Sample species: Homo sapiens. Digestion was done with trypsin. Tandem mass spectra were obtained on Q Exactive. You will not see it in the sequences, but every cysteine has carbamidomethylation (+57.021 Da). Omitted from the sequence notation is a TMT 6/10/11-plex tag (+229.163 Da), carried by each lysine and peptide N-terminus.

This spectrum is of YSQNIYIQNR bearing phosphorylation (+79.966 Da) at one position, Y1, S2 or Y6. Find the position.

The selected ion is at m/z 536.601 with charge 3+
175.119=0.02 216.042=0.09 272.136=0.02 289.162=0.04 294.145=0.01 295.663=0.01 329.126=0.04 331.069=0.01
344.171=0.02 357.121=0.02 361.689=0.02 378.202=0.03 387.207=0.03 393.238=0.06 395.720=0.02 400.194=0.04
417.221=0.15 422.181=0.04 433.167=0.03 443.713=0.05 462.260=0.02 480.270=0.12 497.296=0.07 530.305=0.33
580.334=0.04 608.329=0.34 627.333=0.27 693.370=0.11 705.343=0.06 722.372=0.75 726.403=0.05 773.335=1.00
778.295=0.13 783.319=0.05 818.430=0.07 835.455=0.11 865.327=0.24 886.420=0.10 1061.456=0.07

Compatible with b3 at 608.329, b4 at 722.372 and y5 at 773.335: Y6. Not compatible: S2. b3 at 608.329, b4 at 722.372 and y5 at 773.335 can be explained by Y6 but not by Y1. The peptide is YSQNIY[Phospho]IQNR, with the modification on Y6.

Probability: 99%
Ion assignments: y1 175.12, y2 289.16, y3 417.22, y4 530.31, y5 773.34, y6 886.42, y6++ 443.71, b1 393.24, b2 480.27, b3 608.33, b4 722.37, b5 835.46, y2-NH3 272.14, y3-NH3 400.19, b2-H2O 462.26, b4-NH3 705.34, b5-NH3 818.43, b6-NH3 1061.46, a3 580.33, internal-IY[Phospho]-CO 329.13, internal-IY[Phospho] 357.12, Imm-Y(ph) 216.04